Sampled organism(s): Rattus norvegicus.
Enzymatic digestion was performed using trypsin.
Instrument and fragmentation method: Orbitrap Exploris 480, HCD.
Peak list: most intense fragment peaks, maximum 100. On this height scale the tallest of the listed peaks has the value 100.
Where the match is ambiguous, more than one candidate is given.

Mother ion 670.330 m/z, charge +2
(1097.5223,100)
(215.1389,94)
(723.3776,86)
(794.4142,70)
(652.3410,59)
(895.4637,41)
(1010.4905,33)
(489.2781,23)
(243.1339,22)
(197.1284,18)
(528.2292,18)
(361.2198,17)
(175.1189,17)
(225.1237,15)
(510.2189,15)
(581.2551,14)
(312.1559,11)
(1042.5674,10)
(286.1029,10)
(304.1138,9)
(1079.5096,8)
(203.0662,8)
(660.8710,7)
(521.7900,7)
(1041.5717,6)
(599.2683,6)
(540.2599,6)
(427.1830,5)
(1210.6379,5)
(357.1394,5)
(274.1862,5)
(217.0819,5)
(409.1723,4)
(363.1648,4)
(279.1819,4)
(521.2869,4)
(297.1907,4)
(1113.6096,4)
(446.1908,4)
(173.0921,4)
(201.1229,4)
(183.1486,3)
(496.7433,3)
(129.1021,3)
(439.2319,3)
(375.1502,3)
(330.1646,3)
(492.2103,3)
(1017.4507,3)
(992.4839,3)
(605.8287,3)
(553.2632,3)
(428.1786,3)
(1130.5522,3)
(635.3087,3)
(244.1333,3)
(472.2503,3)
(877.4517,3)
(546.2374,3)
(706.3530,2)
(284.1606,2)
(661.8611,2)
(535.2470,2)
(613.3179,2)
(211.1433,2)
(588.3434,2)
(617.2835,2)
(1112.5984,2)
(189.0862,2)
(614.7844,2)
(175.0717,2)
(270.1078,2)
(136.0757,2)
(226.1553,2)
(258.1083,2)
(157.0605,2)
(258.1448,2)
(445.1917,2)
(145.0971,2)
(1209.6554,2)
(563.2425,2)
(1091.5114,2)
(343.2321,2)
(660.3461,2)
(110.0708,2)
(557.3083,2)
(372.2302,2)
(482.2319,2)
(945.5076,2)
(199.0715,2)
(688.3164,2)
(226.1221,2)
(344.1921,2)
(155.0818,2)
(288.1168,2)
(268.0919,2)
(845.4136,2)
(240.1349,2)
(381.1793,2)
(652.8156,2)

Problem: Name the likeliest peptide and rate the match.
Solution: ELSDTAAYQSVR 99%

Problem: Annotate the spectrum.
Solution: 136.0757 = immonium Y, 145.0971 = TA-28 internal, 155.0818 = TA-18 internal, 173.0921 = TA internal, 175.0717 = SD-28 internal, 175.1189 = y1, 189.0862 = DT-28 internal, 199.0715 = DT-18 internal, 201.1229 = LS internal, 203.0662 = SD internal, 215.1389 = a2, 217.0819 = DT internal, 225.1237 = b2-18, 243.1339 = b2, 270.1078 = DTA-18 internal, 274.1862 = y2, 286.1029 = SDT-18 internal, 288.1168 = DTA internal, 304.1138 = SDT internal, 312.1559 = b3-18, 330.1646 = b3, 344.1921 = y3-17, 361.2198 = y3, 363.1648 = AYQ internal, 375.1502 = SDTA internal, 427.1830 = b4-18, 439.2319 = y8-18(2+), 445.1917 = b4, 472.2503 = y4-17, 489.2781 = y4, 496.7433 = y9-18(2+), 528.2292 = b5-18, 540.2599 = y10-18(2+), 546.2374 = b5, 599.2683 = b6-18, 617.2835 = b6, 635.3087 = y5-17, 652.3410 = y5, 688.3164 = b7, 706.3530 = y6-17, 723.3776 = y6, 794.4142 = y7, 877.4517 = y8-18, 895.4637 = y8, 992.4839 = y9-18, 1010.4905 = y9, 1079.5096 = y10-18, 1097.5223 = y10
Likely co-fragmented peptide: KPAPGALDVSLNR (2+), giving 226.1553 = b2, 297.1907 = b3, 588.3434 = y5, 1041.5717 = y10, 1112.5984 = y11, 1209.6554 = y12